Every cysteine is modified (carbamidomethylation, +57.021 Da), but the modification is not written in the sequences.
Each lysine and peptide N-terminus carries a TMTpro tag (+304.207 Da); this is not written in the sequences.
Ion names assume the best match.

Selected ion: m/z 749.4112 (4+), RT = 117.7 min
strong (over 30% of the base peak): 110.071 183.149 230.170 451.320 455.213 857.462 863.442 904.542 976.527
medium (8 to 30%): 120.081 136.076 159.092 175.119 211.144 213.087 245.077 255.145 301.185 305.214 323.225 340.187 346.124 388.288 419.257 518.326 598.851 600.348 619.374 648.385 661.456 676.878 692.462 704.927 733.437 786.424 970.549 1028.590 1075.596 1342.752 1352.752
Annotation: 451.320 y1+, 692.462 y3+, 904.542 y5+, 1352.752 y9+, 676.878 y9++, 419.257 b1+, 518.326 b2+, 619.374 b3+, 863.442 b5+, 976.527 b6+, 1075.596 b7+, 183.149 int PI-CO, 211.144 int PI, 213.087 int PD, 245.077 int ED, 340.187 int PIE, 346.124 int TED, 455.213 int PIED, 110.071 imm H, 305.214 tag ion
Assignment: NVTEDLVPIEDIPDVHPDLQK, firm, 99%
Molecular formula: C121[13C]14H218N28[15N]4O43
Error: -1.7 ppm
Matched intensity: 65%
Bond coverage: 10 of 20
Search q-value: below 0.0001
Organism: Homo sapiens
Neutral mass: 2993.616 Da
Residues the ladder does not order: E4-D5, P8-I12, P13-H16, P17-D18, L19-Q20

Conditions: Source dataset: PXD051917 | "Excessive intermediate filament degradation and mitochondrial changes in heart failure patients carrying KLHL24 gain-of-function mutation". The sample was taken from Homo sapiens. Enzymatic digestion was performed using trypsin. The measurements used Orbitrap Exploris 480 as the mass spectrometer and HCD for fragmentation.